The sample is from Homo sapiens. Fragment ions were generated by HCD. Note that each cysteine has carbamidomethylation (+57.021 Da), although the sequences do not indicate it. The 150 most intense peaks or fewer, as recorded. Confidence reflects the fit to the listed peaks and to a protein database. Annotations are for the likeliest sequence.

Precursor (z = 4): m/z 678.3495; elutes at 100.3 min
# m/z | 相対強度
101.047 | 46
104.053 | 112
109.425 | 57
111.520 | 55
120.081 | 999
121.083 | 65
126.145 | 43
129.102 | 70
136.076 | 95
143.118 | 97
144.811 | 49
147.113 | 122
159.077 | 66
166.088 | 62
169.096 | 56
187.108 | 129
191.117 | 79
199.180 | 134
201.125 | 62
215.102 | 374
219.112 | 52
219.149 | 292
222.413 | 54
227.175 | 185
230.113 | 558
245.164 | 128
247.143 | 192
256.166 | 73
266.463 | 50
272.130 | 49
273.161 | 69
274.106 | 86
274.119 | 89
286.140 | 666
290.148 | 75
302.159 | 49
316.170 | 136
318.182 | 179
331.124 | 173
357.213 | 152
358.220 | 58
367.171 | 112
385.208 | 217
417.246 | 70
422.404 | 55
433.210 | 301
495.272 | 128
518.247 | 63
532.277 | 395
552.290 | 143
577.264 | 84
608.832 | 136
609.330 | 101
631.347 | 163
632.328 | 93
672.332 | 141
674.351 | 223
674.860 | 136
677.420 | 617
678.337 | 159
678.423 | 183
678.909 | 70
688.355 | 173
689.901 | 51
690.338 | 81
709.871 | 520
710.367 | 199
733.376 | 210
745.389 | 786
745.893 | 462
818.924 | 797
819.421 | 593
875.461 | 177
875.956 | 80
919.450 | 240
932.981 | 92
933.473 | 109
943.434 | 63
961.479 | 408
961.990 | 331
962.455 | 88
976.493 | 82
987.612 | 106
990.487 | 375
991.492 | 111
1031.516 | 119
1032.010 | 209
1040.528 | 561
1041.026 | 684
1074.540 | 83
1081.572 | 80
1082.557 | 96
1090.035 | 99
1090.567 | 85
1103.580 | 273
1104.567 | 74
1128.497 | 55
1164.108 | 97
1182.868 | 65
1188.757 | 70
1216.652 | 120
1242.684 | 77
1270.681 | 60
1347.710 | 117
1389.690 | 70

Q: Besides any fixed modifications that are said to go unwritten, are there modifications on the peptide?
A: No modifications to list.

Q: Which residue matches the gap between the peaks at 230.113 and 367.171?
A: A difference of 137.058 is observed; it matches histidine (H), residue mass 137.059.

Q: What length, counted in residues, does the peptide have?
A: The peptide has 25 residues.

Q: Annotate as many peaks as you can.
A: 104.05 (M immonium); 120.08 (F immonium); 121.08 (F immonium isotope); 159.08 (GT internal); 187.11 (a2); 191.12 (FA-CO internal); 199.18 (LL-CO internal); 215.10 (b2); 219.11 (FA internal); 219.15 (VF-CO internal); 227.18 (LL internal); 230.11 (y2); 247.14 (VF internal); 286.14 (b3); 290.15 (FAA internal); 316.17 (AML internal); 318.18 (AVF internal); 331.12 (GTGD internal); 357.21 (a4); 367.17 (y3); 385.21 (b4); 417.25 (AVFV internal); 433.21 (DAVF internal); 495.27 (y4); 532.28 (b5); 552.29 (y9++); 608.83 (y10++); 609.33 (y10++ isotope); 631.35 (b6); 632.33 (y5); 674.35 (y11++); 688.36 (b7); 709.87 (y12++); 710.37 (y12++ isotope); 733.38 (y6); 745.39 (y13++); 745.89 (y13++ isotope); 818.92 (y14++); 819.42 (y14++ isotope); 875.46 (y15++); 875.96 (y15++ isotope); 919.45 (y7); 932.98 (y16++); 943.43 (b10-H2O); 990.49 (y8); 991.49 (y8 isotope); 1031.52 (y19-H2O++); 1032.01 (y19-NH3++); 1040.53 (y19++); 1041.03 (y19++ isotope); 1074.54 (b11); 1103.58 (y9); 1164.11 (b22-NH3++); 1216.65 (y10); 1347.71 (y11)

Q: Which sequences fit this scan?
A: VDAVFVGTGDLFAAMLLAWTHKHPN
Estimated probability: 0.99
Runners-up: -

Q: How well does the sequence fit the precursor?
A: That is an error of -1.8 ppm, since the calculated m/z is 678.3507.

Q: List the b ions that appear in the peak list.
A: b2, b3, b4, b5, b6, b7 and b11.

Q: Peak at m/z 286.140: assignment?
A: m/z 286.140 is b3: the first 3 residues (VDA), charge 1+.